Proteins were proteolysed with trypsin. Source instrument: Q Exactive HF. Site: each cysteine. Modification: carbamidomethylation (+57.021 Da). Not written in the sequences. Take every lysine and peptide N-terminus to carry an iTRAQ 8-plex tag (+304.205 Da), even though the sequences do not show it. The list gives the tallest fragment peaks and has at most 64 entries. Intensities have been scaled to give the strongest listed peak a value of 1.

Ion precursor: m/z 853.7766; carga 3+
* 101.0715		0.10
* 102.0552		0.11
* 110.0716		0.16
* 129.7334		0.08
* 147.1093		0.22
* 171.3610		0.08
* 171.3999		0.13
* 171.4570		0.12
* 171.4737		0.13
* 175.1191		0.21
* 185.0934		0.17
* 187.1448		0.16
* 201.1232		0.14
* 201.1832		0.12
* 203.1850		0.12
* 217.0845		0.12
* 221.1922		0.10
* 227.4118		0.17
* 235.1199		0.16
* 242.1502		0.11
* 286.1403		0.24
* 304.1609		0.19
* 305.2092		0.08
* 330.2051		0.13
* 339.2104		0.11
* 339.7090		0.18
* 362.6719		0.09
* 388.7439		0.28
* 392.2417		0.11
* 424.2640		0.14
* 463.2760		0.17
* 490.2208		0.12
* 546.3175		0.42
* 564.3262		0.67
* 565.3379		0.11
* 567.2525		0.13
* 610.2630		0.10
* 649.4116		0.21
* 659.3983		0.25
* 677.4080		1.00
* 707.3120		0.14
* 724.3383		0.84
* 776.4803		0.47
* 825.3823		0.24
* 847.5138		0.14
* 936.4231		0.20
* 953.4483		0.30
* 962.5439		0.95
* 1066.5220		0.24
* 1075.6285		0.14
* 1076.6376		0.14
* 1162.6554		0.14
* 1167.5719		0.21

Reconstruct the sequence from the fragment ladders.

Precursor m/z 853.7766 at 3+ works out to 2558.308 Da neutral mass.

We read the y series from the C-terminus, starting from water plus a proton (19.018):
y1 175.1191: +156.1013 = R
y2 304.1609: +129.0418 = E
y(n) 490.2208: +186.0599 = a gap that may be W, or A + D, or E + G (this step gives no order)
y(n) 724.3383: +234.1175 = a gap that may be A + Y, or F + S, or H + P (this step gives no order)
y(n) 825.3823: +101.0440 = T
y(n) 953.4483: +128.0660 = Q
y(n) 1066.5220: +113.0737 = L/I
y(n) 1167.5719: +101.0499 = T
Step from the last y ion to MH+: 1391.74 = an unread stretch

b ions read from the N-terminal end; the starting point is a proton (1.007):
b1 392.2417: +391.2344 = S with the terminal +304.21
b2 463.2760: +71.0343 = A
b3 564.3262: +101.0502 = T
b4 677.4080: +113.0818 = L/I
b5 776.4803: +99.0723 = V
b6 847.5138: +71.0335 = A
b7 962.5439: +115.0301 = D
b8 1075.6285: +113.0846 = L/I
b9 1162.6554: +87.0269 = S

From b 1162.6554, y 1167.5719 and the neutral mass: 230.10 = a gap that may be E + T, or M + V (this step gives no order)

Together the steps give SATLVADLS[230.10 Da]TLQT[234.1175 Da][186.0599 Da]ER, with each open stretch written as its mass. Each L may be isoleucine.

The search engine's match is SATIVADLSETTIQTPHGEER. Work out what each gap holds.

230.10 Da is ET, whose residues add up to 230.090.
234.1175 Da is PH, whose residues add up to 234.112.
186.0599 Da is GE, whose residues add up to 186.064.
Calculated mass 2558.313 Da; observed 2558.308 Da.

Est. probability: 99%
Assigned peaks: 101.0715 Imm-Q; 102.0552 Imm-E; 110.0716 Imm-H; 175.1191 y1; 201.1232 LS internal; 235.1199 PH internal; 242.1502 IQ internal; 286.1403 VAD internal; 304.1609 y2; 305.2092 tag ion; 362.6719 y6^2+; 392.2417 b1; 463.2760 b2; 490.2208 y4; 546.3175 b3-18; 564.3262 b3; 610.2630 y5-17; 659.3983 b4-18; 677.4080 b4; 707.3120 y6-17; 724.3383 y6; 776.4803 b5; 825.3823 y7; 847.5138 b6; 936.4231 y8-17; 953.4483 y8; 962.5439 b7; 1066.5220 y9; 1075.6285 b8; 1076.6376 b8 13C; 1162.6554 b9; 1167.5719 y10